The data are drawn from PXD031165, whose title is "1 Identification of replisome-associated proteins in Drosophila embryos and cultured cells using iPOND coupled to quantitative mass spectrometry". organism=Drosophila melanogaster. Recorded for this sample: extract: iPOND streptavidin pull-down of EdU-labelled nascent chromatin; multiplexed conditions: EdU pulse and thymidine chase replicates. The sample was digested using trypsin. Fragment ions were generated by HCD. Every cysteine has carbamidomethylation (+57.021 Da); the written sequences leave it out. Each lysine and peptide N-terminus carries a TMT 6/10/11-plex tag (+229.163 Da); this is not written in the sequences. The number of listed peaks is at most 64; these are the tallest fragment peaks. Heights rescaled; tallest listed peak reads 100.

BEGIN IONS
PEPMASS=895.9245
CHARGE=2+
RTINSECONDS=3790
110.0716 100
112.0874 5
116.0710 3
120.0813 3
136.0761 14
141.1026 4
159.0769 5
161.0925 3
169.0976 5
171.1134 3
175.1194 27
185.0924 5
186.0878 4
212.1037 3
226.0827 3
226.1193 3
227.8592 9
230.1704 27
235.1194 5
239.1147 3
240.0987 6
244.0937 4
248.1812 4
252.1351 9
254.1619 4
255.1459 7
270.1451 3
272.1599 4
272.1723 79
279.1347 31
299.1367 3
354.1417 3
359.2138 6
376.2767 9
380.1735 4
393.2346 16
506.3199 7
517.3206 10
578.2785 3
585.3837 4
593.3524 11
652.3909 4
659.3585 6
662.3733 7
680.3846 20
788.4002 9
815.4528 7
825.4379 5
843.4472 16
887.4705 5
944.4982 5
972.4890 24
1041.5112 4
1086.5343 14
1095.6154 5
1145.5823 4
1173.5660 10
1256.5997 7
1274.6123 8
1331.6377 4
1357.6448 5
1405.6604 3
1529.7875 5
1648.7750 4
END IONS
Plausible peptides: {"YLSSYENSTTHPY": "99%"}
Elemental formula: C78[13C]4H116N17[15N]O27
Theoretical neutral mass: 1789.8362 Da
Precursor error: -1.0 ppm
Intensity explained: 55%
Bonds covered: 10 of 12
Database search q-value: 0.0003
From protein: Troponin C-akin-1 protein (Tina-1, Q9W0Y1)
Measured neutral mass: 1789.834 Da
Order taken from the database: T10-H11, P12-Y13
Fragment annotation:
| m/z | ion |
|---|---|
| 110.0716 | imm. H |
| 136.0761 | imm. Y |
| 226.0827 | int. EN-H2O |
| 230.1704 | cleaved tag |
| 235.1194 | int. HP |
| 239.1147 | int. TH |
| 244.0937 | int. EN |
| 279.1347 | y2 |
| 393.2346 | b1 |
| 506.3199 | b2 |
| 593.3524 | b3 |
| 652.3909 | a4 |
| 662.3733 | b4-H2O |
| 680.3846 | b4 |
| 815.4528 | a5 |
| 825.4379 | b5-H2O |
| 843.4472 | b5 |
| 944.4982 | a6 |
| 972.4890 | b6 |
| 1086.5343 | b7 |
| 1173.5660 | b8 |
| 1256.5997 | b9-H2O |
| 1274.6123 | b9 |
| 1357.6448 | b10-H2O |